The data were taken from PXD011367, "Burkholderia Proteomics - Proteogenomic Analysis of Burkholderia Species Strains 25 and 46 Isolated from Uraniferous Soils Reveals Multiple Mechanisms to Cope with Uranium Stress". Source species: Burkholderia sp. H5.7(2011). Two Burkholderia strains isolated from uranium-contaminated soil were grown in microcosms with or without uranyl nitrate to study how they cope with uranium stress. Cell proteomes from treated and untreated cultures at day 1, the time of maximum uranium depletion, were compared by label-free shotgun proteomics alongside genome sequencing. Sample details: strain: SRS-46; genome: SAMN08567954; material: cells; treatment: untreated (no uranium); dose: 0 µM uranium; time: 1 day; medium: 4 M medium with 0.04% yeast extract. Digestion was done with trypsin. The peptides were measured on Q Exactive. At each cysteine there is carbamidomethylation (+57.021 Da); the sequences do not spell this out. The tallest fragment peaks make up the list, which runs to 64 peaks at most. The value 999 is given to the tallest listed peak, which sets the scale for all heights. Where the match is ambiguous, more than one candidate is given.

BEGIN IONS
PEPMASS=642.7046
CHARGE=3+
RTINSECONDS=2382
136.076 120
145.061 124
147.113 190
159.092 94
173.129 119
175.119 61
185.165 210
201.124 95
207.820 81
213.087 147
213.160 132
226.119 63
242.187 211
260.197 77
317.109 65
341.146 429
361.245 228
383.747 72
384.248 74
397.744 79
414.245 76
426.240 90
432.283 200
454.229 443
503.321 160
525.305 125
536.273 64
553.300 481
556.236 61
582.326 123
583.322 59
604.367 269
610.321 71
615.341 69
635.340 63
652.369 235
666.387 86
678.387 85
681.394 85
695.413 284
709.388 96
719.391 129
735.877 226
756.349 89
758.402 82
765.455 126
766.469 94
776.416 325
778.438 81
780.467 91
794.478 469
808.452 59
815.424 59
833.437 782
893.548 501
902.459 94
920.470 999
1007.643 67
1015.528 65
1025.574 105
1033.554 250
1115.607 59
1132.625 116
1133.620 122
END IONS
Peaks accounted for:
147.113: y_1
260.197: y_2
361.245: y_3
432.283: y_4
503.321: y_5
604.367: y_6
719.391: y_7
776.416: y_8
833.437: y_9
920.470: y_10
1033.554: y_11
1132.625: y_12
242.187: b_2
582.326: b_5
695.413: b_6
794.478: b_7
397.744: b_7 2+
893.548: b_8
758.402: y_8-H2O
815.424: y_9-H2O
902.459: y_10-H2O
678.387: b_6-NH3
145.061: internal SG
173.129: internal LS-CO
185.165: internal LV-CO
201.124: internal LS
213.087: internal PD
213.160: internal LV
317.109: internal SGGD
341.146: internal PDQ
454.229: internal PDQL
553.300: internal PDQLV
652.369: internal PDQLVV
1133.620: y_12 M+1
Candidate: LKPDQLVVLSGGDTAATIK (prob. 99%)
Modifications: none; Molecular formula: C85H148N22O28; Mass error: +4.5 ppm; Bond coverage: 15 of 18; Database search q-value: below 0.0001; Measured neutral mass: 1925.092 Da